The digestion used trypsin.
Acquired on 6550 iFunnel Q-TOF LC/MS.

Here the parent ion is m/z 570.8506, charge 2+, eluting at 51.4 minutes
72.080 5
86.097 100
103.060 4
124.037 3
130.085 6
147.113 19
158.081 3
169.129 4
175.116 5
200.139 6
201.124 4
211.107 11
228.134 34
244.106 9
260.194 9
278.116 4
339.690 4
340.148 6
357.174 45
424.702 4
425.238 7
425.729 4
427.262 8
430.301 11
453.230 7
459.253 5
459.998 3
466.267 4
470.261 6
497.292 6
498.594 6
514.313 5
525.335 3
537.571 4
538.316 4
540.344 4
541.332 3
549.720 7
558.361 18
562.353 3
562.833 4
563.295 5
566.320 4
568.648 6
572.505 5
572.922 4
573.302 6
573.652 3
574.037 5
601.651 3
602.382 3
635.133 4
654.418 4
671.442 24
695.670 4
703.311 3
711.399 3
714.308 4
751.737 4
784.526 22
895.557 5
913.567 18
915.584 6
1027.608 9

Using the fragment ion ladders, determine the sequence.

Precursor m/z = 570.8506, charge = 2+, neutral mass = 1139.687 Da.

y ions read from the C-terminal end; the starting point is water plus a proton (19.018):
y1 147.113: +128.095 = K
y2 260.194: +113.081 = L/I
y4 430.301: +170.107 = a gap that may be A + V, or G + L/I (this step gives no order)
y5 558.361: +128.060 = Q
y6 671.442: +113.081 = L/I
y7 784.526: +113.084 = L/I
y8 913.567: +129.041 = E
y9 1027.608: +114.041 = N
Step from the last y ion to MH+: 113.09 = L/I

b ladder (N-terminus first), start = proton (1.007):
b2 228.134: +227.127 = a gap that may be A + R, or L/I + N, or Q + V (this step gives no order)
b3 357.174: +129.040 = E
b4 470.261: +113.087 = L/I
b6 711.399: +241.138 = a gap that may be L/I + Q (this step gives no order)

These singly charged ions give only part of the sequence: LNELLQ{170.107}LK. L = Leu or Ile.

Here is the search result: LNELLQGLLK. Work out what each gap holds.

The gap of 170.107 is GL, calculated 170.106.
Whole peptide: calculated 1139.691 Da, measured 1139.687.

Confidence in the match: near certain, 99%
Annotated peaks:
- imm L/I, 86.097
- y1-NH3+, 130.085
- y1+, 147.113
- a2+, 200.139
- b2-NH3+, 211.107
- b2+, 228.134
- y2+, 260.194
- b3-NH3+, 340.148
- b3+, 357.174
- y4+, 430.301
- b4-NH3+, 453.230
- b4+, 470.261
- y9++, 514.313
- y5-NH3+, 541.332
- y5+, 558.361
- b5-NH3+, 566.320
- y6-NH3+, 654.418
- y6+, 671.442
- b6+, 711.399
- y7+, 784.526
- y8-H2O+, 895.557
- y8+, 913.567
- y9+, 1027.608